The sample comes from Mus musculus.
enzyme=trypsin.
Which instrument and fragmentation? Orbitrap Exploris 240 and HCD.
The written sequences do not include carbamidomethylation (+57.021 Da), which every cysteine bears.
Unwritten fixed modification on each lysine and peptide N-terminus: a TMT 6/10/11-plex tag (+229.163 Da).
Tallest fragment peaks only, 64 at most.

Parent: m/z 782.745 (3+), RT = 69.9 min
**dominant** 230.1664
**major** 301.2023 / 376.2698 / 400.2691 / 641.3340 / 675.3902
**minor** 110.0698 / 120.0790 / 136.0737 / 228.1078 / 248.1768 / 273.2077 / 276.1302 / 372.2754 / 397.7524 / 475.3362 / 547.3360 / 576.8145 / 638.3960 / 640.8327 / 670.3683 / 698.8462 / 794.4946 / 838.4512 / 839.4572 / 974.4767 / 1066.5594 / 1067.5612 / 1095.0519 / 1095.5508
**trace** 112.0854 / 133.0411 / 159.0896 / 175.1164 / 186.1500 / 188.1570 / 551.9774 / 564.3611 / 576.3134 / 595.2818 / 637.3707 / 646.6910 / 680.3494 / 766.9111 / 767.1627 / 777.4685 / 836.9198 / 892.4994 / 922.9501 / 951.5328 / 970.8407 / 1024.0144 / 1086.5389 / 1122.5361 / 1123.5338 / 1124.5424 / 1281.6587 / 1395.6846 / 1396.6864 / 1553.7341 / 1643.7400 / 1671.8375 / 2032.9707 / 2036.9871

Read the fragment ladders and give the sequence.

Precursor record: m/z 782.745 | charge 3+ | neutral mass 2345.213 Da.

y series, reading in from the C-terminus, initial value water plus a proton (19.018):
y1 376.2698: +357.2520 = K(+229.16)
y2 475.3362: +99.0664 = V
y3 638.3960: +163.0598 = Y
y4 794.4946: +156.0986 = R
y ion 1395.6846: +601.1900 = an unresolved gap
y ion 1671.8375: +276.1529 = perhaps L/I + Y (order unknown)
MH+ - last y ion: 674.38 = an unresolved gap

Reading the b ions from the N-terminus, with a proton (1.007) as the start:
b1 301.2023: +300.1950 = A with the terminal +229.16
b2 400.2691: +99.0668 = V
b3 547.3360: +147.0669 = F
b4 675.3902: +128.0542 = Q
b5 838.4512: +163.0610 = Y
b6 951.5328: +113.0816 = L/I
b7 1066.5594: +115.0266 = D

b 1066.5594 plus y 794.4946 differs from the neutral mass plus two protons by 486.17 = an unresolved gap

Reading, N- to C-terminus: AVFQYLD[gap 486.17]RYVK (unresolved stretches are given as masses). Mass does not tell L from I, so L stands for either.

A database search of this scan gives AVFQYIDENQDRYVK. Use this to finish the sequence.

ENQD accounts for the 486.17 gap (calc. 486.171).
Whole peptide: calculated 2345.242 Da, measured 2345.213.

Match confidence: firm, 99%
What each peak is: 112.09 Imm-R-NH3, 120.08 Imm-F, 136.07 Imm-Y, 230.17 tag ion, 273.21 a1, 276.13 FQ internal, 301.20 b1, 372.28 a2, 376.27 y1, 397.75 y4 2+, 400.27 b2, 475.34 y2, 547.34 b3, 576.31 y7 2+, 576.81 y7 2+ isotope, 638.40 y3, 640.83 y8 2+, 675.39 b4, 777.47 y4-NH3, 794.49 y4, 838.45 b5, 839.46 b5 isotope, 892.50 y5-NH3, 951.53 b6, 1066.56 b7, 1067.56 b7 isotope, 1395.68 y9, 1396.69 y9 isotope, 1671.84 y11